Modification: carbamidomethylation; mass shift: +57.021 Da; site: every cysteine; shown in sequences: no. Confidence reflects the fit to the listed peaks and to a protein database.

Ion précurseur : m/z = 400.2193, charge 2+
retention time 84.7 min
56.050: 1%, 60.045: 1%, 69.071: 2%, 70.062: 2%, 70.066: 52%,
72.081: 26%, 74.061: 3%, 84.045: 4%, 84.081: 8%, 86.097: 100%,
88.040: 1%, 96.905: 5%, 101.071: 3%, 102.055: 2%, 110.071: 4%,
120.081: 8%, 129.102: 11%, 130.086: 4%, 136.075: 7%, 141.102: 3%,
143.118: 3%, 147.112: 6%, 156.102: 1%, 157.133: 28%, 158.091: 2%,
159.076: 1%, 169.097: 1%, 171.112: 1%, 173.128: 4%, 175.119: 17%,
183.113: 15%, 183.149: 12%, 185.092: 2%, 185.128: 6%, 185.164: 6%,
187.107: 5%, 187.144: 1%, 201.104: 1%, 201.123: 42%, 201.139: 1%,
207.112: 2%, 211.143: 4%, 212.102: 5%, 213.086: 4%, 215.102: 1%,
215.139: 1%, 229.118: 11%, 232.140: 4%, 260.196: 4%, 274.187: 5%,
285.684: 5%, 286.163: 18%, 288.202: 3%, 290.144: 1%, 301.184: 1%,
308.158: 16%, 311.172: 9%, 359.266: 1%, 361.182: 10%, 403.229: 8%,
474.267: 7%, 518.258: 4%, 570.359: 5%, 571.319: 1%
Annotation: y1 +R at 175.119; y2 +D at 290.144; y3 +L at 403.229; y4 +D at 518.258; y5 2+ +P at 308.158; b2 +AL at 185.128; y1-NH3 at 158.091; a2 at 157.133; LP-CO internal at 183.149; PD-CO internal at 185.092; DL-CO internal at 201.123; LP internal at 211.143; PD internal at 213.086; DL internal at 229.118; imm(P) at 70.066; imm(L/I) at 86.097; imm(D) at 88.040
Candidate peptides:
1. ALPDLDR 95%
Mods: none
Elemental formula: C34H58N10O12
Monoisotopic mass: 798.4236 Da
Error: +0.6 ppm
Explained intensity: 58%
Bonds covered: 5 of 6
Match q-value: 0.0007
Order taken from the database: A1-L2

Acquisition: The protease used was trypsin. Which instrument and fragmentation? Q Exactive and HCD.